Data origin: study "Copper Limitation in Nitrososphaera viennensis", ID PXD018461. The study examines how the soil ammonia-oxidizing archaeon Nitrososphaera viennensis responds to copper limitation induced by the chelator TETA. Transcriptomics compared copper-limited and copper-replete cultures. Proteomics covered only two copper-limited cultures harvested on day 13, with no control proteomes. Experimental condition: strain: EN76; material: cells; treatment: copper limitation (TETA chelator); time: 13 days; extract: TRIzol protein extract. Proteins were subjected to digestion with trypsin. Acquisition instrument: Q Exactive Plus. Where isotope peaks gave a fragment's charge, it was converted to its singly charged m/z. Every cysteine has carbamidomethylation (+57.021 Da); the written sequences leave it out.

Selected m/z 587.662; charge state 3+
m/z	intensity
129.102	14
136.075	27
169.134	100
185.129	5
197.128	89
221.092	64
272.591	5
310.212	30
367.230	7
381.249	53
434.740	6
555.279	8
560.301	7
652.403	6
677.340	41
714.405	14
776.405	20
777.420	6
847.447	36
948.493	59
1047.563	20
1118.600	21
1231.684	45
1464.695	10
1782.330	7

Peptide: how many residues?
The peptide has 17 residues.

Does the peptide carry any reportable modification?
Negative.

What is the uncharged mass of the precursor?
Multiplying (m/z − 1.00728) by 3 gives a neutral mass of 1759.964 Da.

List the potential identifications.
YGIPVLAVTAVGKEMGR
Confidence: very high
Not ruled out: none found

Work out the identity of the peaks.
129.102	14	?
136.075	27	Imm-Y
169.134	100	internal PV-CO
185.129	5	internal LA
197.128	89	internal PV
221.092	64	b_2
272.591	5	?
310.212	30	internal IPV
367.230	7	?
381.249	53	internal PVLA
434.740	6	?
555.279	8	?
560.301	7	?
652.403	6	?
677.340	41	y_6
714.405	14	?
776.405	20	y_7
777.420	6	?
847.447	36	y_8
948.493	59	y_9
1047.563	20	y_10
1118.600	21	y_11
1231.684	45	y_12
1464.695	10	?
1782.330	7	?